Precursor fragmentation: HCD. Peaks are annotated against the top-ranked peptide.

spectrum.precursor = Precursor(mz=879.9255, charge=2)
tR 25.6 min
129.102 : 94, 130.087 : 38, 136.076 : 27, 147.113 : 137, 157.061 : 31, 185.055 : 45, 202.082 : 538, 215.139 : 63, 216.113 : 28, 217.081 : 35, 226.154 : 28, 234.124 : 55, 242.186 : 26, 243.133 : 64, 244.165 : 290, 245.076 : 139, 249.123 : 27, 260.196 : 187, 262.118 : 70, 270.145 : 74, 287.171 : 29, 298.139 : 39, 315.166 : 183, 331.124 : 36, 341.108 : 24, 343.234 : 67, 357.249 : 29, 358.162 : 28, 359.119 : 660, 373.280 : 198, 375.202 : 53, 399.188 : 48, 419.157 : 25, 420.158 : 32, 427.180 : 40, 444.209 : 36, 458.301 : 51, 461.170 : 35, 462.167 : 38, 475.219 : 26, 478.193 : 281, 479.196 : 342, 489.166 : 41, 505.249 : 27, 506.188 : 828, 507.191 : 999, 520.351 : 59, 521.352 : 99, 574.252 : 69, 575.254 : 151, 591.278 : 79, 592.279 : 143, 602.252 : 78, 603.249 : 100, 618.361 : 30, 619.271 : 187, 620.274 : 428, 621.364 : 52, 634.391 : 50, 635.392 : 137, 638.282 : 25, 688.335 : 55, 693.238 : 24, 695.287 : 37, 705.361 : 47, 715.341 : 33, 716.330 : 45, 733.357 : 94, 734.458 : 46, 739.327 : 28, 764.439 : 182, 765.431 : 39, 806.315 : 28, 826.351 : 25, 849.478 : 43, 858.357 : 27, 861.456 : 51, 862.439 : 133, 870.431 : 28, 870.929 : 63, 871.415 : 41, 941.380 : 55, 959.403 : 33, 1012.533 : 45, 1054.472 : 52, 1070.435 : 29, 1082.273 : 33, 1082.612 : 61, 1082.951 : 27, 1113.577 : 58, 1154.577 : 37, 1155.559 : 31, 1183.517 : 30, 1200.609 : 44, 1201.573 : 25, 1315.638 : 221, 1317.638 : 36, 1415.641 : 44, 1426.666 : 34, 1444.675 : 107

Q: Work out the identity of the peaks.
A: 147.113 -> y(1) +K | 244.165 -> y(2) +P | 357.249 -> y(3) +I | 458.301 -> y(4) +T | 621.364 -> y(5) +Y | 849.478 -> y(7) +DL | 1012.533 -> y(8) +Y | 1113.577 -> y(9) +T | 1200.609 -> y(10) +S | 1315.638 -> y(11) +N[+0.9840] | 1444.675 -> y(12) +E | 202.082 -> b(2) +SN | 315.166 -> b(3) +L | 444.209 -> b(4) +E | 129.102 -> y(1)-H2O | 130.087 -> y(1)-NH3 | 226.154 -> y(2)-H2O | 1426.666 -> y(12)-H2O | 185.055 -> b(2)-NH3 | 298.139 -> b(3)-NH3 | 427.180 -> b(4)-NH3 | 287.171 -> a(3) | 870.929 -> precursor-H2O++ | 871.415 -> precursor-NH3++ | 358.162 -> LEN[+0.9840] internal | 136.076 -> Y immonium

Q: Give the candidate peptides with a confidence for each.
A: SNLEN[+0.9840]STYDLYTIPK
Match confidence: confident
Alternatives: none

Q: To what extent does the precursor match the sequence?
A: Expected m/z 879.9253; deviation +0.3 ppm.